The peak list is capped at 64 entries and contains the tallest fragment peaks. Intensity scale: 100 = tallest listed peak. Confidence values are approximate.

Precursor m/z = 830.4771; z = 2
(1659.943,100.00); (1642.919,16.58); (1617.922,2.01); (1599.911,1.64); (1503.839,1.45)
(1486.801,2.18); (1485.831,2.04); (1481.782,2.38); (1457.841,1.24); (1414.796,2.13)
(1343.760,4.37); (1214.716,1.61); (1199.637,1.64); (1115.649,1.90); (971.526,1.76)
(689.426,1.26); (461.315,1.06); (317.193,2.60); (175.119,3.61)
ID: [TMTpro]-RVEAAVGQVEAAR - almost certain, 99%
Modifications: a TMTpro tag on the N-terminus
Calculated monoisotopic mass: 1658.9389 Da
Bonds covered: 7 of 12
Observed mass: 1658.940 Da
Order not fixed by the main ion series: V2-E3, A4-Q8
Explained peaks: 1659.943 (precursor); 1343.760 (b10); 175.119 (y1); 317.193 (y3); 1414.796 (b11); 1485.831 (b12); 1115.649 (b8); 971.526 (y10); 1199.637 (y12); 1214.716 (b9); 689.426 (b3); 1457.841 (a12); 461.315 (b1)

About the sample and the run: The sample material stems from Python bivittatus. Conditions of this sample: material: heart ventricle tissue; mixed: pooled feeding timepoints (TMT multiplex). Protein cleavage by trypsin. Spectrometer: Q Exactive HF-X. Where isotope peaks gave a fragment's charge, it was converted to its singly charged m/z.